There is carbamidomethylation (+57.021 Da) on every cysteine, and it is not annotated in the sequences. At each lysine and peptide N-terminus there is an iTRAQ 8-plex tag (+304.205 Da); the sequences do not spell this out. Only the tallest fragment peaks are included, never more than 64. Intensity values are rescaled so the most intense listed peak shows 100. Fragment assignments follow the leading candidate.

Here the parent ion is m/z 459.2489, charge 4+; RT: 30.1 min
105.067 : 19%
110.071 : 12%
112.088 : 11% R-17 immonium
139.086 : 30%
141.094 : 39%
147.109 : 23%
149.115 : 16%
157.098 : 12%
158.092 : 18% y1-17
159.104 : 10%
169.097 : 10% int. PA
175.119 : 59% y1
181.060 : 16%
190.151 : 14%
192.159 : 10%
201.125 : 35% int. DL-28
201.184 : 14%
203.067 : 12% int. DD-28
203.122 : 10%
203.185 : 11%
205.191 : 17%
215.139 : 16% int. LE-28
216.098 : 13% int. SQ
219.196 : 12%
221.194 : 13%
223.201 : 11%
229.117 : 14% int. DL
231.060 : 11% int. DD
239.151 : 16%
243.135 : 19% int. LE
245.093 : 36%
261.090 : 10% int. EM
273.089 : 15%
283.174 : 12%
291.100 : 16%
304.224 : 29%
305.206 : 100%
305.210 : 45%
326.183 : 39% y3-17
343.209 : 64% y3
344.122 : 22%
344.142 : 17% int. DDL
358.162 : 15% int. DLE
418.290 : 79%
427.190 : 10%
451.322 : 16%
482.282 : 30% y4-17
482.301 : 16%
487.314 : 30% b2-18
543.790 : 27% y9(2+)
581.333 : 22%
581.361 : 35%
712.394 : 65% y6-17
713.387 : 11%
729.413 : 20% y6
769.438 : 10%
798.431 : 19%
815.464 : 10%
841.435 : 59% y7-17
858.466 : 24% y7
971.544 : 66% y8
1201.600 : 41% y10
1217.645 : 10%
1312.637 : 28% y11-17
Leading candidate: LSQDDLEMVRPAR (0.99)
Formula: C70[13C]7H132N23[15N]O25S
Theoretical neutral mass: 1832.9721 Da
Explained intensity: 48%
Bond coverage: 7 of 12
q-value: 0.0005
Source protein: Titin (TTN, A0ABI8A553)
Protein positions: 34199-34211
Neutral mass: 1832.966 Da
Stretches of unproven order: L1-Q3, M8-R10, P11-A12

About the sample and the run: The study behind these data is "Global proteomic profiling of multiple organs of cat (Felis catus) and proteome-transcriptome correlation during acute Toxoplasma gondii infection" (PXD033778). Species: Felis catus. Conditions of this sample: time: 7 days post-infection. Peptides were generated by digestion with trypsin. Measured on TripleTOF 5600.